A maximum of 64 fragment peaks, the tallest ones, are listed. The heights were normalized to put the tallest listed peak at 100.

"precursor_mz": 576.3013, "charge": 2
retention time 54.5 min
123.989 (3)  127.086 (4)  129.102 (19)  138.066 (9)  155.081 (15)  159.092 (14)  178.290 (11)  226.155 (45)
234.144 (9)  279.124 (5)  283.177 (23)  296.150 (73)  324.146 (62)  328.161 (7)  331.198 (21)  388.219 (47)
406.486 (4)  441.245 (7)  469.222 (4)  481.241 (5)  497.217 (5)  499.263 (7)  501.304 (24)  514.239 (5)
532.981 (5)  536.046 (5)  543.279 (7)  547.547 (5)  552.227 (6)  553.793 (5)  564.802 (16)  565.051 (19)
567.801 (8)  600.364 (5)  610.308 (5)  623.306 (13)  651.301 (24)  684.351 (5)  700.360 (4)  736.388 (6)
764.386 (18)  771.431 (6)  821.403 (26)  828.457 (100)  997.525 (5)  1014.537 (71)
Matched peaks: 127.086 is GP-CO internal, 155.081 is GP internal, 159.092 is imm(W), 226.155 is PK internal, 234.144 is y_2, 283.177 is GPK internal, 296.150 is a_2, 324.146 is b_2, 328.161 is GGNV internal, 331.198 is y_3, 388.219 is y_4, 499.263 is y_10-NH3++, 501.304 is y_5, 552.227 is b_5, 600.364 is y_6, 623.306 is a_6, 651.301 is b_6, 736.388 is a_7, 764.386 is b_7, 771.431 is y_8, 821.403 is b_8, 828.457 is y_9, 1014.537 is y_10
Match: HWGGNVLGPKS (confidence 0.99)
Modifications: none
Calculated monoisotopic mass: 1150.5883 Da
Cleavages seen: 8 of 10
Source protein: Large ribosomal subunit protein eL8 (RPL7A, P62424)
Location: 236-246
Taxon: Homo sapiens
Neutral mass: 1150.588 Da
Termini: one end was not made by the enzyme
Order not fixed by the main ion series: G4-N5, K10-S11

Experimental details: Source organism: Homo sapiens. Recorded for this sample: strain: U2OS; material: cells; genotype: HPF1 knockout; treatment: hydrogen peroxide; dose: 2 mM; time: 10 min; extract: whole cell lysate, mono-ADP-ribose peptide enrichment. The proteins had been digested by trypsin. Run on Orbitrap Fusion Lumos, fragmented with HCD.